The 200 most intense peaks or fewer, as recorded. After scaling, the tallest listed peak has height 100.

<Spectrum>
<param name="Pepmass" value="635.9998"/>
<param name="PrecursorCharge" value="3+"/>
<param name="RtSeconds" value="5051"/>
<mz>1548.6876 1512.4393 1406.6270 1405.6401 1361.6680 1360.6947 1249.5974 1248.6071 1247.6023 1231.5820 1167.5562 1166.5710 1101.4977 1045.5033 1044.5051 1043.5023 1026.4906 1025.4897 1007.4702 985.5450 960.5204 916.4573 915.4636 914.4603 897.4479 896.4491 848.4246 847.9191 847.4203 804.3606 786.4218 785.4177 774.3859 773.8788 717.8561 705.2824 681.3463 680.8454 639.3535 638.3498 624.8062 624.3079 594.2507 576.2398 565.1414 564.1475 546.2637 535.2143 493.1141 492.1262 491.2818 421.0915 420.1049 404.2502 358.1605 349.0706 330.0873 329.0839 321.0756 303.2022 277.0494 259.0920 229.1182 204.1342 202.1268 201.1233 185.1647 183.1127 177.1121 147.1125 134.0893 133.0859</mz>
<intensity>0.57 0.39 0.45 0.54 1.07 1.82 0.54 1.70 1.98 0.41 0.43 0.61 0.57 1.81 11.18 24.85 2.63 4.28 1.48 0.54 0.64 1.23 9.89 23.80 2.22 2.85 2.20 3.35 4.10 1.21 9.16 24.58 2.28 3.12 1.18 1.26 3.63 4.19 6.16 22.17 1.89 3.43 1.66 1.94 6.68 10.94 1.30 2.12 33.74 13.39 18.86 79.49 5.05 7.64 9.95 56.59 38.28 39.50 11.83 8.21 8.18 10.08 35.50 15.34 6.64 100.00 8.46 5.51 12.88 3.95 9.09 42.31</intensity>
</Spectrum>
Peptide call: IVFWLGDDLRSWEAAK
How sure: fairly confident, 90%
Could also be: none found
Chemical formula: C90H132N22O24 | Theoretical neutral mass: 1904.9785 Da | From protein: Twinkle mtDNA helicase (Twnk, Q8CIW5) | Organism: Mus musculus | Observed mass: 1904.978 Da | Order not shown by the fragments: I1-V2, G6-D8, L9-A15
Ion assignments:
  147.11 y1
  185.16 a2
  201.12 y2-NH3
  202.13 y2-NH3 iso1
  624.31 y11^2
  624.81 y11^2 iso1
  680.85 y12^2
  681.35 y12^2 iso1
  773.88 y13^2
  774.39 y13^2 iso1
  847.42 y14^2
  847.92 y14^2 iso1
  848.42 y14^2 iso2
  960.52 y8
  1247.60 y11
  1248.61 y11 iso1
  1360.69 y12
Further peaks fit a co-eluting peptide: DLEEFFSTVGK (2+, m/z 636.31): y2 204.13, b2 229.12, y3 303.20, b3 358.16, y4 404.25, y5 491.28, y6 638.35, y7 785.42, y8 914.46, y9 1043.50

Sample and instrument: Sample origin: Mus musculus. Nuclear extracts from 50 million cells, sonication and Benzonase digestion, overnight GFP-trap magnetic agarose immunoprecipitation, five washes. Sample conditions: material: nuclear extract; extract: GFP-trap immunoprecipitate. Enzyme used for proteolysis: trypsin. The fragmentation method was HCD, and the measurements were made on Q Exactive HF-X.